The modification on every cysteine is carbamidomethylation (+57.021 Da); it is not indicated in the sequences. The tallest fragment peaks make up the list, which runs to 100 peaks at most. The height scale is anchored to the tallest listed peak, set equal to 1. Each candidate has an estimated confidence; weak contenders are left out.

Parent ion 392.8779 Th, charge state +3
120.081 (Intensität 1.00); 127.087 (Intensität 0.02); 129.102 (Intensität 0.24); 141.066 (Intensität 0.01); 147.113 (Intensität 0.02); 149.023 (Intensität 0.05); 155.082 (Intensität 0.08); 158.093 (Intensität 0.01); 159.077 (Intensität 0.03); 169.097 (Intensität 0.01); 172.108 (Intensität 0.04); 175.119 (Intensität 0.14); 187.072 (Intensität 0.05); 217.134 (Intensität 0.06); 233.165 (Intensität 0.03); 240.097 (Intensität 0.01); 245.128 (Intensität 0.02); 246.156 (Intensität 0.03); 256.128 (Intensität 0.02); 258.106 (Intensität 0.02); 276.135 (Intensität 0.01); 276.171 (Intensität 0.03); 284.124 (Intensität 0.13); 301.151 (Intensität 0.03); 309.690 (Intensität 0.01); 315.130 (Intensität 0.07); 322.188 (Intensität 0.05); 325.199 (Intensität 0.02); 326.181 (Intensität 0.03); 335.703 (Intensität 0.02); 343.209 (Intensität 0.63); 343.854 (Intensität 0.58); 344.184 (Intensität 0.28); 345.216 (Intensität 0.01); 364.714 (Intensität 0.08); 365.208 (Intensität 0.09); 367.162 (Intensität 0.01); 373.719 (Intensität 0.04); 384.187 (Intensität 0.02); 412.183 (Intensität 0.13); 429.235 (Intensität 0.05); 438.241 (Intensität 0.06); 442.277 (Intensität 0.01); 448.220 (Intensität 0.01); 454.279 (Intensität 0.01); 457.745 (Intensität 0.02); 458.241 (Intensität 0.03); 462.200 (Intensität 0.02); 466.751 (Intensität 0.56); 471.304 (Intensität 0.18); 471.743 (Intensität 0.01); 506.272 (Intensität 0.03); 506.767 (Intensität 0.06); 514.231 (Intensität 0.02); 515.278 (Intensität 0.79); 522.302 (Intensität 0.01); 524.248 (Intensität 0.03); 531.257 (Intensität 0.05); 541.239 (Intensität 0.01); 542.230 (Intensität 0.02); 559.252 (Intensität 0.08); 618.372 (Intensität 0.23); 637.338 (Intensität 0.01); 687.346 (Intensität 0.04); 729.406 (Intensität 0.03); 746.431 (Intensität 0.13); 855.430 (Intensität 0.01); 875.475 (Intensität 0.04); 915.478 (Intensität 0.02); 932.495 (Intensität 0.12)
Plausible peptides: {"FPGEQFKPAR": "99%"}
Mods: none
Mass error: +2.7 ppm
Backbone bonds with an ion: 9 of 9
Protein: 1-acyl-sn-glycerol-3-phosphate acyltransferase gamma (AGPAT3, Q9NRZ7)
Protein's organism: Homo sapiens
Measured neutral mass: 1175.612 Da
Order not fixed by the main ion series: none
Assigned peaks:
y1: 175.119
y2: 246.156
y3: 343.209
y3++: 172.108
y4: 471.304
y5: 618.372
y5++: 309.690
y6: 746.431
y6++: 373.719
y7: 875.475
y7++: 438.241
y8: 932.495
y8++: 466.751
y9++: 515.278
y9+++: 343.854
b2: 245.128
b5: 559.252
y1-NH3: 158.093
y3-H2O: 325.199
y3-NH3: 326.181
y4-NH3: 454.279
y6-NH3: 729.406
y6-NH3++: 365.208
y7-H2O++: 429.235
y8-NH3: 915.478
y8-H2O++: 457.745
y8-NH3++: 458.241
y9-H2O++: 506.272
y9-NH3++: 506.767
b5-H2O: 541.239
b5-NH3: 542.230
a2: 217.134
a5: 531.257
internal PG-CO: 127.087
internal PG: 155.082
internal GE-CO: 159.077
internal PA: 169.097
internal GE: 187.072
internal EQ-H2O: 240.097
internal EQ: 258.106
internal QF: 276.135
internal FK: 276.171
internal PGE: 284.124
internal GEQ: 315.130
internal PGEQ: 412.183
internal GEQF: 462.200
internal PGEQFK: 687.346
immonium F: 120.081

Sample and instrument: The material is from Homo sapiens. Peptide fragmentation: HCD.